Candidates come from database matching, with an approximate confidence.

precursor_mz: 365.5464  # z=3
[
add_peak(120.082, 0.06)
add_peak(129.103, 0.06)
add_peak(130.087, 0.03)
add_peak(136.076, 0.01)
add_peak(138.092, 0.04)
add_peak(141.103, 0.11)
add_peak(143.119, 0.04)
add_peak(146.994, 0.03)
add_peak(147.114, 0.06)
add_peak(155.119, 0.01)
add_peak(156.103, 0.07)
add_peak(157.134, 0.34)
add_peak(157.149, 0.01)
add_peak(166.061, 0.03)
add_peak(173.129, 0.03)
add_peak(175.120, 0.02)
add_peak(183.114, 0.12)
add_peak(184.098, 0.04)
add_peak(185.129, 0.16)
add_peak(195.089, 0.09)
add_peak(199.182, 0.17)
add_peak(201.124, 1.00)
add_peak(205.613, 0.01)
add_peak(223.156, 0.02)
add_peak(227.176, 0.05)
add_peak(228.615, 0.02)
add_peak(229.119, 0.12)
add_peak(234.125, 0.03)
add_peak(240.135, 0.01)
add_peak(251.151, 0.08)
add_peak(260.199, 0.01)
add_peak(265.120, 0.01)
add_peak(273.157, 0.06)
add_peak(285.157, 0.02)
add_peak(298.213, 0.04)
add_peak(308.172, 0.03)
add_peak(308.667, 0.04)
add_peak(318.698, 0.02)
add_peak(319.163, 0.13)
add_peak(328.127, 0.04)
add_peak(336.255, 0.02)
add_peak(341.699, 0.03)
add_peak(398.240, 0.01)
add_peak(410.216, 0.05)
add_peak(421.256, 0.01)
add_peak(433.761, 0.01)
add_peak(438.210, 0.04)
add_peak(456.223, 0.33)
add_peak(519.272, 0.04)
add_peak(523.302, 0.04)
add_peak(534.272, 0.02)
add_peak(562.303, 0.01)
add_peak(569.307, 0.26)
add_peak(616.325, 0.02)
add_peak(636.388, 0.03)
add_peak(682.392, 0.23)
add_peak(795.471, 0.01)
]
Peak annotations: 147.114 y1+ | 319.163 y3+ | 456.223 y4+ | 228.615 y4++ | 569.307 y5+ | 285.157 y5++ | 682.392 y6+ | 341.699 y6++ | 795.471 y7+ | 398.240 y7++ | 433.761 y8++ | 229.119 b2+ | 129.103 y1-H2O+ | 130.087 y1-NH3+ | 438.210 y4-H2O+ | 201.124 a2+ | 157.134 int(LA-CO) | 185.129 int(LA) | 195.089 int(HG) | 199.182 int(LI-CO) | 223.156 int(IH-CO) | 227.176 int(LI) | 251.151 int(IH) | 298.213 int(LAL) | 308.172 int(IHG) | 421.256 int(IIHG)
Top hit: DLALIIHGS(+27.99)K [90%]
Monoisotopic mass: 1093.6132 Da
Share of listed intensity explained: 76%
Bond coverage: 7 of 9
Order taken from the database: D1-L2, G8-S9

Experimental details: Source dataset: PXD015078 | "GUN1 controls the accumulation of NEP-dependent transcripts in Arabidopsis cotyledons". The specimen is from Arabidopsis thaliana. Sample details: strain: Col-0; genotype: wild type; material: seedlings (cotyledons); treatment: none (no lincomycin); time: 6 days after sowing; extract: soluble protein fraction. The digestion used trypsin. Instrument for these spectra: Q Exactive.